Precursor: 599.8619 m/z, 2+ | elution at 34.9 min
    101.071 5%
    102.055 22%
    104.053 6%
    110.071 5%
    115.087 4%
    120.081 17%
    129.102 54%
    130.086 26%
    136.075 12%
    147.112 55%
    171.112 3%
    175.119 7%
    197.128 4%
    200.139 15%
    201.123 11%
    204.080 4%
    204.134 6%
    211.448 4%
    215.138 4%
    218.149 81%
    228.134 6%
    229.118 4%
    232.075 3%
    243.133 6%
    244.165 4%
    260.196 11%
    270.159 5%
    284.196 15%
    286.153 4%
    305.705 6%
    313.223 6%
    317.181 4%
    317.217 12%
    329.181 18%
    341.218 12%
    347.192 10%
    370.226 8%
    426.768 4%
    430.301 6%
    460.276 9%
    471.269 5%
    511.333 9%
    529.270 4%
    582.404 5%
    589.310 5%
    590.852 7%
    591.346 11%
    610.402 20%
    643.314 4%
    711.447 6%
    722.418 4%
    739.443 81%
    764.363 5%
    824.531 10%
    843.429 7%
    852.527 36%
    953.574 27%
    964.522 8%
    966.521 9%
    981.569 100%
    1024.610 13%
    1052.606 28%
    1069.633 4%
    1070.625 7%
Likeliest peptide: RIQLVEIEAK (almost certain, 99%)
Formula: C53H95N15O16
Theoretical neutral mass: 1197.7081 Da
Mass error: +0.9 ppm
Matched intensity: 78%
Backbone bonds with an ion: 6 of 9
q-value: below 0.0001
Explained peaks:
- 147.112: y1
- 218.149: y2
- 347.192: y3
- 460.276: y4
- 511.333: b4
- 610.402: b5
- 305.705: b5^2
- 739.443: b6
- 370.226: b6^2
- 852.527: b7
- 426.768: b7^2
- 981.569: b8
- 1052.606: b9
- 129.102: y1-H2O
- 130.086: y1-NH3
- 200.139: y2-H2O
- 201.123: y2-NH3
- 329.181: y3-H2O
- 286.153: y5-H2O^2
- 1024.610: y9-H2O
- 722.418: b6-NH3
- 582.404: a5
- 711.447: a6
- 824.531: a7
- 953.574: a8
- 590.852: p-H2O^2
- 591.346: p-NH3^2
- 215.138: int(EI-CO)
- 229.118: int(VE)
- 243.133: int(EI)
- 341.218: int(QLV)
- 101.071: imm Q
- 102.055: imm E

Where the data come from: The biological material was derived from Actinia fragacea. Sample conditions: material: nematocysts; extract: SDT buffer protein extract, trypsin digest. The sample was digested using trypsin. For these measurements the instrument was Q Exactive HF.